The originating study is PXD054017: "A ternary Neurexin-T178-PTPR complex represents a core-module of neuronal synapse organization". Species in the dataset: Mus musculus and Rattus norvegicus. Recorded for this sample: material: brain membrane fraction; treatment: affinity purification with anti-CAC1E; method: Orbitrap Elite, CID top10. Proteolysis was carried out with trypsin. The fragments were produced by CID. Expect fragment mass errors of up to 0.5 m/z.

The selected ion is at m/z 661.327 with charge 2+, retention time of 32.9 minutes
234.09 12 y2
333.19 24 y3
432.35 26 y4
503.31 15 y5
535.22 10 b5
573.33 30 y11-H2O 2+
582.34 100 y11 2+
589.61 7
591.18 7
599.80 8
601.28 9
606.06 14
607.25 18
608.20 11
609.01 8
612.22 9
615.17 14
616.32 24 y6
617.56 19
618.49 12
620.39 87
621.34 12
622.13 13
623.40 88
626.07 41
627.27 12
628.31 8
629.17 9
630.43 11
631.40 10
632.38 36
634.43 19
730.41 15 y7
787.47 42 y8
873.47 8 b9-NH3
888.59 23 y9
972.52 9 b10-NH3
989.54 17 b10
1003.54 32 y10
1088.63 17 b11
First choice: SAC[+57.0215]DTGNLAVVSK (secure, 99%)
Modifications: carbamidomethylation on C3
Calculated mass: 1320.6344 Da
Bond coverage: 10 of 12
From protein: Transcriptional repressor NF-X1 (Nfx1, B1AY10)
Protein positions: 287-299
Order taken from the database: S1-A2, S12-K13